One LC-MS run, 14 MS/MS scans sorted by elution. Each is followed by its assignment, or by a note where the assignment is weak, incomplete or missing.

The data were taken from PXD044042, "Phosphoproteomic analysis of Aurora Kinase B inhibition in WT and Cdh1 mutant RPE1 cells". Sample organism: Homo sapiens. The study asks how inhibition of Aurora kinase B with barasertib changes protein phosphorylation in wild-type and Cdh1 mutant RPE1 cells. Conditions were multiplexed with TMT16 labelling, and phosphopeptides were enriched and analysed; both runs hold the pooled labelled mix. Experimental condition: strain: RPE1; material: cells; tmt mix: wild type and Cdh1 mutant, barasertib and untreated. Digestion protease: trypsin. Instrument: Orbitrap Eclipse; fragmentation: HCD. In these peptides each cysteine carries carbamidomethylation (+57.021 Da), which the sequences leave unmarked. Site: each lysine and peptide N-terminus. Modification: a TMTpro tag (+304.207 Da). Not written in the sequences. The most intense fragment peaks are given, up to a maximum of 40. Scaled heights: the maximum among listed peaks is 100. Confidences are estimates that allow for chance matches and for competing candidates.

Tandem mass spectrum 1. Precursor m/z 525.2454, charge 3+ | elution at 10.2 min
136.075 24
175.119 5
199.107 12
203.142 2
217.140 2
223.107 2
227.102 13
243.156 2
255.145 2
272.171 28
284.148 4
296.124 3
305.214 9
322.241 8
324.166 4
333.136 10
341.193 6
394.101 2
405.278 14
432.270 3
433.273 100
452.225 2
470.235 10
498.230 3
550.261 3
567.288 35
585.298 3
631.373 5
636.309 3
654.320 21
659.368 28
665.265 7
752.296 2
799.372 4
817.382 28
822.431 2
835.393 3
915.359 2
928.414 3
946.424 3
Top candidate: QPEYSPES(ph)PR (prob. 0.99)
Modifications: phosphorylation on S8
Precursor error: -0.1 ppm
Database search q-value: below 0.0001
Annotated peaks:
433.27 → b1
567.29 → y5-H3PO4
659.37 → b3
272.17 → y2
817.38 → y7-H3PO4
136.08 → imm. Y
654.32 → y6-H3PO4
405.28 → a1
227.10 → int PE
199.11 → int PE-CO
333.14 → y5^2
470.24 → y4-H3PO4
305.21 → tag ion
665.27 → y5
341.19 → y3-H3PO4
175.12 → y1
631.37 → a3
284.15 → y5-H3PO4^2
946.42 → y8-H3PO4
915.36 → y7
255.15 → y2-NH3
822.43 → b4
752.30 → y6
394.10 → int PES(ph)

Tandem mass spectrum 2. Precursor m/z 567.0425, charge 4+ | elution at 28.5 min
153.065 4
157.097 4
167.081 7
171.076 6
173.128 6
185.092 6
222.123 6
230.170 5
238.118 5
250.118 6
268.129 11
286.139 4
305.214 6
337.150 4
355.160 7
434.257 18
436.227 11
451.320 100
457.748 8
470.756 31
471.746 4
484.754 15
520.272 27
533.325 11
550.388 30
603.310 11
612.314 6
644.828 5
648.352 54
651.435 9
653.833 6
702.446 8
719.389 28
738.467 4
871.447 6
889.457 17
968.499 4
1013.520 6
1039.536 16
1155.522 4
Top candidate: EVDATS(ph)PAPSTSSTVK (prob. 0.75); alternatively EVDAT(ph)SPAPSTSSTVK (prob. 0.10); alternatively EVDATSPAPS(ph)TSSTVK (prob. 0.05)
Annotated peaks for the leading candidate:
451.32 → y1
648.35 → b3
550.39 → y2
719.39 → b4
434.26 → b1
889.46 → b6-H3PO4
533.33 → b2
651.44 → y3
167.08 → int PS-H2O
185.09 → int PS
305.21 → tag ion
738.47 → y4
286.14 → int VDA
157.10 → int PS-CO
1155.52 → b8

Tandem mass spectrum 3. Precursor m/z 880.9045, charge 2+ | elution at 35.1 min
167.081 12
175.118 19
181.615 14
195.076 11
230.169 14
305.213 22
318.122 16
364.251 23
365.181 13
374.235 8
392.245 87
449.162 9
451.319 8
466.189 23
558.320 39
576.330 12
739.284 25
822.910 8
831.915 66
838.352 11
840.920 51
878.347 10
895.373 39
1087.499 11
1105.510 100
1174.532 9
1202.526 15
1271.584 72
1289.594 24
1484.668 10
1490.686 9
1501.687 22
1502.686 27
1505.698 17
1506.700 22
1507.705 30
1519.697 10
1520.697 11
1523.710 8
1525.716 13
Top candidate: SPS(ph)PIGVGSEMCR (prob. 0.98)
Modifications: phosphorylation on S3
Precursor error: -0.8 ppm
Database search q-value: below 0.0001
Annotated peaks:
1105.51 → y10
392.25 → b1
1271.58 → y12-H3PO4
831.92 → prec-H3PO4^2
895.37 → y8
558.32 → b3-H3PO4
739.28 → y6
364.25 → a1
466.19 → y3
305.21 → tag ion
175.12 → y1
318.12 → y2-NH3
1087.50 → y10-H2O
838.35 → y7
878.35 → y8-NH3
1174.53 → y11-H3PO4
449.16 → y3-NH3

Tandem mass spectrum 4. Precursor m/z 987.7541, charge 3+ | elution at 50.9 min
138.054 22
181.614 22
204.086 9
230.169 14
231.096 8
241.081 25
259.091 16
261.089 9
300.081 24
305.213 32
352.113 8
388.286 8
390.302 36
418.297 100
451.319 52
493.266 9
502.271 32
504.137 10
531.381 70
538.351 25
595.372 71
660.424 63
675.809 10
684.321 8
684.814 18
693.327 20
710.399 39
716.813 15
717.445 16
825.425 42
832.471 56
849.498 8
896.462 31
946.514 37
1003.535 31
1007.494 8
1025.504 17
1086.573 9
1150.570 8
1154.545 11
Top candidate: ILEGDNGM(ox)DS(ph)DMEEEADDGSK (prob. 0.85); alternatively ILEGDNGMDS(ph)DM(ox)EEEADDGSK (prob. 0.10)
Modifications: oxidation on M8 and phosphorylation on S10
Precursor error: -1.1 ppm
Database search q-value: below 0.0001
Annotated peaks for the leading candidate:
418.30 → b1
595.37 → y3
531.38 → b2
660.42 → b3
832.47 → b5
451.32 → y1
825.43 → y5
710.40 → y4
946.51 → b6
390.30 → a1
305.21 → tag ion
896.46 → y6
1003.54 → b7
538.35 → y2
241.08 → int EE-H2O
1025.50 → y7
717.45 → b4
259.09 → int EE
1154.55 → y8
1086.57 → b8-CH4SO
261.09 → int ME
1150.57 → b8
231.10 → int EE-CO
1007.49 → y7-H2O

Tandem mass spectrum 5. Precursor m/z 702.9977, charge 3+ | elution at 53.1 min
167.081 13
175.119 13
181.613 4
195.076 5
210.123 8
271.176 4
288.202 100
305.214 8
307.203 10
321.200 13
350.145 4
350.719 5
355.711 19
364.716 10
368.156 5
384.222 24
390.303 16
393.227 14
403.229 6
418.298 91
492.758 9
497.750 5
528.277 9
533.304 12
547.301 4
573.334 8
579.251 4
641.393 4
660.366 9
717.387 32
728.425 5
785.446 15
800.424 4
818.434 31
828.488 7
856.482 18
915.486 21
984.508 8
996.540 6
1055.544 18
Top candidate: LPS(ph)GSGAAS(ph)PTGSAVDIR (prob. 0.80); alternatively LPSGS(ph)GAAS(ph)PTGSAVDIR (prob. 0.15)
Annotated peaks for the leading candidate:
288.20 → y2
418.30 → b1
717.39 → y7
818.43 → y8
915.49 → y9
856.48 → b7-H3PO4
1055.54 → y11-H3PO4
390.30 → a1
785.45 → b6-H3PO4
175.12 → y1
660.37 → y6
528.28 → y11-H3PO4^2
492.76 → y10-H3PO4^2
305.21 → tag ion
573.33 → y5
984.51 → y10-H3PO4
403.23 → y3
728.43 → b5-H3PO4
271.18 → y2-NH3
641.39 → b4-H3PO4
800.42 → y8-H2O

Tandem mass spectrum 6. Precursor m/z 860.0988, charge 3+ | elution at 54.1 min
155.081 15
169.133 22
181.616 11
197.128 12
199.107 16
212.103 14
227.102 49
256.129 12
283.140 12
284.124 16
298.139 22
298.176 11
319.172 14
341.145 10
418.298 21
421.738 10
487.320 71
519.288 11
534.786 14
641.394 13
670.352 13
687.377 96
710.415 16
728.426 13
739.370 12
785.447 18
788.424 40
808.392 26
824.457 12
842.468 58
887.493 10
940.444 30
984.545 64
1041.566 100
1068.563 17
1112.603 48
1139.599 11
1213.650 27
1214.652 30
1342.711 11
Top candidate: LS(ph)PGSGGPEAQTAGPVTPASISGR (prob. 0.99)
Modifications: phosphorylation on S2
Precursor error: -0.6 ppm
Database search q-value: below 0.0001
Annotated peaks:
1041.57 → y11
687.38 → y7
487.32 → b2-H3PO4
984.55 → y10
842.47 → b7-H3PO4
227.10 → int PE
1112.60 → y12
788.42 → y8
1214.65 → y13 isotope
940.44 → b7
1213.65 → y13
808.39 → b5-H2O
298.14 → int PEA
169.13 → int PV-CO
418.30 → b1
785.45 → b6-H3PO4
1068.56 → b9-H3PO4
199.11 → int TP
284.12 → int GPE
155.08 → int PG
212.10 → int GGP
319.17 → y3
641.39 → b4-H3PO4
670.35 → y7-NH3
728.43 → b5-H3PO4
739.37 → b4
256.13 → int PAS
197.13 → int PV
298.18 → int PVT
1139.60 → b10-H3PO4
519.29 → y5
341.15 → int GGPE
887.49 → y9

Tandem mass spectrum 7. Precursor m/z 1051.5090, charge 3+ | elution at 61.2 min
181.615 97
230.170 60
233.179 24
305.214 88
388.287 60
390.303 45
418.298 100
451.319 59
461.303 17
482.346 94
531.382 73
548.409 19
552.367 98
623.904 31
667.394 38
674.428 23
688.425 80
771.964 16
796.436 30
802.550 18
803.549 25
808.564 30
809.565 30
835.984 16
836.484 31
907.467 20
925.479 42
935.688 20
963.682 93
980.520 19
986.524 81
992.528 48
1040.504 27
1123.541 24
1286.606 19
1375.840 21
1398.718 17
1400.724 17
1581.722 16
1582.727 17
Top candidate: LLKPGEEPS(ph)EYT(ph)DEEDTK (prob. 0.95)
Modifications: phosphorylation on S9 and phosphorylation on T12
Precursor error: -0.7 ppm
Annotated peaks:
418.30 → b1
552.37 → y2
482.35 → b3^2
963.68 → b3
305.21 → tag ion
688.43 → b7^2
531.38 → b2
451.32 → y1
390.30 → a1
925.48 → y5
667.39 → y3
623.90 → b6^2
836.48 → b10-H3PO4^2 isotope
796.44 → y4
1040.50 → y6
1123.54 → y7-H3PO4
1375.84 → b7
907.47 → y5-H2O
935.69 → a3
1286.61 → y8-H3PO4
835.98 → b10-H3PO4^2

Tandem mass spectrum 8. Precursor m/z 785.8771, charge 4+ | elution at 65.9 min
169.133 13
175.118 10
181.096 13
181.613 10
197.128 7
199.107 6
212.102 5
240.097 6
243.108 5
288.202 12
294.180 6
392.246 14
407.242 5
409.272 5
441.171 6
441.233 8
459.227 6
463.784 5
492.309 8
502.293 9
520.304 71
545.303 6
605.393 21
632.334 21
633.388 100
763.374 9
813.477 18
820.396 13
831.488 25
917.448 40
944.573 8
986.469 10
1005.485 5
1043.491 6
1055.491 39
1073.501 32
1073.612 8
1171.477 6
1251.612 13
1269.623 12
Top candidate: SQLPTLEQDGGTQNPVSS(ph)PGMSQELR (prob. 0.95)
Modifications: phosphorylation on S18
Precursor error: -0.8 ppm
Annotated peaks:
633.39 → b3
520.30 → b2
917.45 → y8
1073.50 → y10-H3PO4
831.49 → b5
605.39 → a3
632.33 → y5
813.48 → b5-H2O
392.25 → b1
169.13 → int PV-CO
820.40 → y7
181.10 → int PT-H2O
288.20 → y2
1269.62 → y12-H3PO4
986.47 → y9-H3PO4
175.12 → y1
763.37 → y6
502.29 → b2-H2O
944.57 → b6
441.23 → int PTLE
1073.61 → b7
492.31 → a2
197.13 → int PV
199.11 → int PT
545.30 → y4
459.23 → y8^2
1171.48 → y10
243.11 → int QN
212.10 → int NP

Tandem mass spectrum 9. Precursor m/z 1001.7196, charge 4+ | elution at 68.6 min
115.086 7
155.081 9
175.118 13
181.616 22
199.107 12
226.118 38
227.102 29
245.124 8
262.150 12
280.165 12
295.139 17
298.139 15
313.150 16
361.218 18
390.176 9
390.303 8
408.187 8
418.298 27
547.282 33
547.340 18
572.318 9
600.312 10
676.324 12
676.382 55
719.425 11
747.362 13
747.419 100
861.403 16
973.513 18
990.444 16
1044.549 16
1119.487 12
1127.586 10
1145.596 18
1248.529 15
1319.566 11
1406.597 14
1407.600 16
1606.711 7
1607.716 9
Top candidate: IEEAPEATPQPSQPGPSS(ph)PISLSAEEENAEGEVSR (prob. 0.65); alternatively IEEAPEATPQPS(ph)QPGPSSPISLSAEEENAEGEVSR (prob. 0.15); alternatively IEEAPEATPQPSQPGPS(ph)SPISLSAEEENAEGEVSR (prob. 0.15)
Annotated peaks for the leading candidate:
747.42 → b4
676.38 → b3
226.12 → int PQ
547.28 → y5
227.10 → int PE
418.30 → b1
1145.60 → b8
973.51 → b6
361.22 → y3
547.34 → b2
295.14 → int QPS-H2O
1407.60 → y13 isotope
1044.55 → b7
861.40 → y8
313.15 → int QPS
990.44 → y9
1248.53 → y11
298.14 → int EAP
1406.60 → y13
747.36 → y7
175.12 → y1
1119.49 → y10
262.15 → y2
199.11 → int TP
676.32 → y6
719.43 → a4
1319.57 → y12
1127.59 → b8-H2O
155.08 → int PG
1607.72 → y15 isotope
390.30 → a1
245.12 → y2-NH3
1606.71 → y15

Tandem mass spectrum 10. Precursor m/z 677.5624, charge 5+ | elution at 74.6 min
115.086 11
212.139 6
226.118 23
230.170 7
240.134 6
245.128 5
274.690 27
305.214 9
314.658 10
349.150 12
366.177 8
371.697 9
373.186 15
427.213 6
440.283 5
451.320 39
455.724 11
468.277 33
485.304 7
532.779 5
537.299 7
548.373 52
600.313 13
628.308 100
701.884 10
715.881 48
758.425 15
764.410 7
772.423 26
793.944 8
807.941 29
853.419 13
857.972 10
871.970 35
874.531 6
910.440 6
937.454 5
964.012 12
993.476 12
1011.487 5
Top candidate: TASAETPRPSQLAQPSPFQLS(ph)ASVPK (prob. 0.50); alternatively TASAETPRPSQLAQPSPFQLSAS(ph)VPK (prob. 0.35)
Annotated peaks for the leading candidate:
548.37 → y2
715.88 → b11^2
451.32 → y1
871.97 → b14^2
807.94 → b13^2
274.69 → y2^2
772.42 → b12^2
226.12 → int QP
373.19 → int PFQ
964.01 → b16^2
305.21 → tag ion
764.41 → b5
874.53 → y6-H3PO4
245.13 → int PF

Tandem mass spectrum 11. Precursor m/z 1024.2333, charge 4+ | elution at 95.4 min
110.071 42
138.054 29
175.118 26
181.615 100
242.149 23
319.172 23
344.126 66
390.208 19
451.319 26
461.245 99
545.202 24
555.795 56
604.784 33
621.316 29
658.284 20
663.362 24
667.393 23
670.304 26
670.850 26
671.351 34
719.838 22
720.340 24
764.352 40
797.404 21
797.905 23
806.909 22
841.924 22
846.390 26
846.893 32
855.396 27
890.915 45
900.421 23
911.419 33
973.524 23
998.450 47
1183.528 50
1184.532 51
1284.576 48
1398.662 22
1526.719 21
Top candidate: STST(ph)PNVHMVSTTAPMDSNLIQLTGQSFSTDAAGSR (prob. 0.35); alternatively STS(ph)TPNVHMVSTTAPMDSNLIQLTGQSFSTDAAGSR (prob. 0.25); alternatively S(ph)TSTPNVHMVSTTAPMDSNLIQLTGQSFSTDAAGSR (prob. 0.15); alternatively ST(ph)STPNVHMVSTTAPMDSNLIQLTGQSFSTDAAGSR (prob. 0.10)
Annotated peaks for the leading candidate:
461.25 → y5
344.13 → int PMD
555.80 → b8-H3PO4^2
1184.53 → y12 isotope
1183.53 → y12
1284.58 → y13
998.45 → y10
890.92 → b14-H2O^2
110.07 → imm. H
764.35 → y8
671.35 → b10-H3PO4^2 isotope
604.78 → b8^2
911.42 → y9
621.32 → b9-H3PO4^2
855.40 → b13-H2O^2
670.30 → b9^2
670.85 → b10-H3PO4^2
175.12 → y1
720.34 → b10^2 isotope
545.20 → int PMDSN
663.36 → b4-H3PO4
319.17 → y3
242.15 → int IQ
973.52 → b7-H3PO4
719.84 → b10^2
658.28 → int PMDSNL
390.21 → y4

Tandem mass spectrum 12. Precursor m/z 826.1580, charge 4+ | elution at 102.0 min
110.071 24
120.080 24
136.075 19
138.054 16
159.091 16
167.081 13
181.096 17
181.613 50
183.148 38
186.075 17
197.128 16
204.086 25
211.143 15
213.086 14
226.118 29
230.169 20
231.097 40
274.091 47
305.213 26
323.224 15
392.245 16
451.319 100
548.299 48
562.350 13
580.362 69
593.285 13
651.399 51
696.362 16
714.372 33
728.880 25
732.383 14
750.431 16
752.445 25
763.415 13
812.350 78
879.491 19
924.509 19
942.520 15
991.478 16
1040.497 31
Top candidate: SSS(ph)PSPLPTLGPLWGTNGDGDETAEK (prob. 0.70); alternatively SS(ph)SPSPLPTLGPLWGTNGDGDETAEK (prob. 0.20); alternatively something else (prob. 0.10)
Annotated peaks for the leading candidate:
451.32 → y1
812.35 → b5-H2O
580.36 → y2
651.40 → y3
548.30 → b3-H3PO4
231.10 → int ET
183.15 → int PL-CO
1040.50 → b7
305.21 → tag ion
752.45 → y4
392.25 → b1
159.09 → imm. W
211.14 → int PL
942.52 → b7-H3PO4
213.09 → int ET-H2O
732.38 → b5-H3PO4
562.35 → y2-H2O

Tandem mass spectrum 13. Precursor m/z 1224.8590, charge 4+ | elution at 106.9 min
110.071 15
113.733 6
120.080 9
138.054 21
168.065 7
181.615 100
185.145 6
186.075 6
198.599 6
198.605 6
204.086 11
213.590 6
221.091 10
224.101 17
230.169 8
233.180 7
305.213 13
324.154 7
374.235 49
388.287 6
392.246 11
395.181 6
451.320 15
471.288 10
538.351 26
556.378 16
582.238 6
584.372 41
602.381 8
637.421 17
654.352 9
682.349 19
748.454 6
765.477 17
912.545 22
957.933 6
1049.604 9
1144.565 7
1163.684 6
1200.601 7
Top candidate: S(ph)PLPPEEEAKDEEEDQTLVNLDTYTSDLHFQVSK (prob. 0.60); alternatively something else (prob. 0.40)
Annotated peaks:
374.24 → y4-H2O^2
584.37 → b3-H3PO4
538.35 → y2
912.55 → y5
682.35 → b3
637.42 → y3
765.48 → y4
451.32 → y1
110.07 → imm. H
305.21 → tag ion
471.29 → b2-H3PO4
120.08 → imm. F
654.35 → a3
1049.60 → y6
324.15 → int PPE
748.45 → y4-NH3
582.24 → int PPEEE

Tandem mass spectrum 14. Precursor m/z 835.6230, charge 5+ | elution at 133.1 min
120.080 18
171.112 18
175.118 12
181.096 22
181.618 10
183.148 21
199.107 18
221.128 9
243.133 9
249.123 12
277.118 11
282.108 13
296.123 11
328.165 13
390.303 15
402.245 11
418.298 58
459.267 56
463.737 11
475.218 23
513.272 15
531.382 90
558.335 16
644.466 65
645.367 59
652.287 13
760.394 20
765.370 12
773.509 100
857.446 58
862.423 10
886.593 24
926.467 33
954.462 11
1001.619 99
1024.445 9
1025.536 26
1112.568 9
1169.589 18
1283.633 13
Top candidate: LILELDPTFEPIPTHMNALGSQANGSVS(ph)PDSVGGGLR (prob. 0.99)
Modifications: phosphorylation on S28
Precursor error: +0.2 ppm
Annotated peaks:
773.51 → b4
1001.62 → b6
531.38 → b2
644.47 → b3
645.37 → y7
418.30 → b1
857.45 → y9
459.27 → y5
926.47 → y10-H3PO4
1025.54 → y11-H3PO4
886.59 → b5
475.22 → int PTFE
181.10 → int PT-H2O
760.39 → y8
171.11 → int LG
199.11 → int PT
1169.59 → y13-H3PO4
120.08 → imm. F
558.34 → y6
513.27 → y11-H3PO4^2
390.30 → a1
1283.63 → y14-H3PO4
652.29 → int PTHMNA
249.12 → int TF
175.12 → y1
463.74 → y10-H3PO4^2
402.25 → y4
277.12 → int FE
221.13 → int TF-CO
243.13 → int LE
1024.45 → y10
1112.57 → y12-H3PO4